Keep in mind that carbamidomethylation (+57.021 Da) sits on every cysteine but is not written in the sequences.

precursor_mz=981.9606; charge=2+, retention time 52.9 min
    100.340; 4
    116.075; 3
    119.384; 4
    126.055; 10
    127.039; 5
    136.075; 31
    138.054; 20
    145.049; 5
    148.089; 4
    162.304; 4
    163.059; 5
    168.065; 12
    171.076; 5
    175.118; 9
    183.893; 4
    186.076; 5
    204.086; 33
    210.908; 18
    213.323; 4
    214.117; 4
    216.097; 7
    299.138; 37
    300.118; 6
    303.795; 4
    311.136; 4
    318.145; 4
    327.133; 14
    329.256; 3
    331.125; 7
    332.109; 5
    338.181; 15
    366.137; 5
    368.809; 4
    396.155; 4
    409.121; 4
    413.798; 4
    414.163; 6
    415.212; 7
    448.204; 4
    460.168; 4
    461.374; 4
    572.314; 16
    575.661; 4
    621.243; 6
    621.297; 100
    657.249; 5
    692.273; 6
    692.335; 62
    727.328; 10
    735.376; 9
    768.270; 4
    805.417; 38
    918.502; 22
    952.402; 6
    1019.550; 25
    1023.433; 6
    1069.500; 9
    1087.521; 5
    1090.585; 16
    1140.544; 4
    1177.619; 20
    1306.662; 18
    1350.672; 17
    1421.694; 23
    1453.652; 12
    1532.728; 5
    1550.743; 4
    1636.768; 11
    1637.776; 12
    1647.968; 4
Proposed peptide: YYSQDESATLLAPGEYR
Confidence in the match: 99%
Mods: none
Calculated monoisotopic mass: 1961.9007 Da
Mass error: +3.0 ppm
Matched intensity: 61%
Cleavages seen: 13 of 16
Fragment assignments: 175.118 = y(1), 338.181 = y(2), 621.297 = y(5), 692.335 = y(6), 805.417 = y(7), 918.502 = y(8), 1019.550 = y(9), 1090.585 = y(10), 1177.619 = y(11), 1306.662 = y(12), 1421.694 = y(13), 1636.768 = y(15), 327.133 = b(2), 414.163 = b(3), 657.249 = b(5), 1532.728 = y(14)-17, 396.155 = b(3)-18, 299.138 = a(2), 216.097 = internal-SQ, 331.125 = internal-SQD, 332.109 = internal-DES, 460.168 = internal-SQDE, 136.075 = Y immonium, 1637.776 = y(15) isotope

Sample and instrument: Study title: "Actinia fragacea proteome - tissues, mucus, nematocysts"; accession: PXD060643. Sample organism: Actinia fragacea. Proteins were proteolysed with trypsin. Acquisition was done on Q Exactive HF.